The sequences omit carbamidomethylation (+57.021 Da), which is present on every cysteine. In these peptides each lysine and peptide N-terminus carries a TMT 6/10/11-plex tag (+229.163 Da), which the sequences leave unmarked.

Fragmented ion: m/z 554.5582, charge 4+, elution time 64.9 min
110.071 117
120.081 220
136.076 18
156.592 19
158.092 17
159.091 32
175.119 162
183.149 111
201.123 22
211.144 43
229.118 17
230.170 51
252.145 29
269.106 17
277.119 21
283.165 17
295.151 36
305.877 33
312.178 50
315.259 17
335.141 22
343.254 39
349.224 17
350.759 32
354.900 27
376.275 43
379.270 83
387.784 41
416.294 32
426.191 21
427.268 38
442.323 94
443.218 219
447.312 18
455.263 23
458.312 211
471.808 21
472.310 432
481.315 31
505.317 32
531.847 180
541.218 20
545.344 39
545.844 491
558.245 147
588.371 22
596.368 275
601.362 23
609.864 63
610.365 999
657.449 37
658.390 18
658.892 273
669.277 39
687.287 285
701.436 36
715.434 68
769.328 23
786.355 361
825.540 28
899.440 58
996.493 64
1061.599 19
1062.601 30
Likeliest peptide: LKGWFEPIVEDMHR
Reliability: very high
Lower-ranked matches: -
Elemental formula: C97[13C]8H161N23[15N]2O25S | Theoretical neutral mass: 2214.2025 Da | Intensity explained: 76% | Bonds covered: 13 of 13 | Protein's organism: Mus musculus
What each peak is:
- H immonium, 110.071
- F immonium, 120.081
- y2++, 156.592
- y1-NH3, 158.092
- W immonium, 159.091
- y1, 175.119
- PI-CO internal, 183.149
- VE-CO internal, 201.123
- PI internal, 211.144
- VE internal, 229.118
- tag ion, 230.170
- MH internal, 269.106
- FE internal, 277.119
- y2-NH3, 295.151
- y2, 312.178
- a1, 315.259
- y5-H2O++, 335.141
- b1, 343.254
- b2++, 350.759
- b3++, 379.270
- y3-NH3, 426.191
- y3, 443.218
- b4++, 472.310
- y4-NH3, 541.218
- b5++, 545.844
- y4, 558.245
- b6-H2O++, 601.362
- b6++, 610.365
- b7++, 658.892
- y5-H2O, 669.277
- y5, 687.287
- b8++, 715.434
- y6-NH3, 769.328
- y6, 786.355
- y7, 899.440
- y8, 996.493

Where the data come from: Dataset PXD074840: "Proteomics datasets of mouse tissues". Origin (species): Mus musculus. Recorded for this sample: strain: C57BL/6N; sex: male and female mixed in TMT set. The digestion used trypsin. Acquired on Orbitrap Exploris 240 with HCD.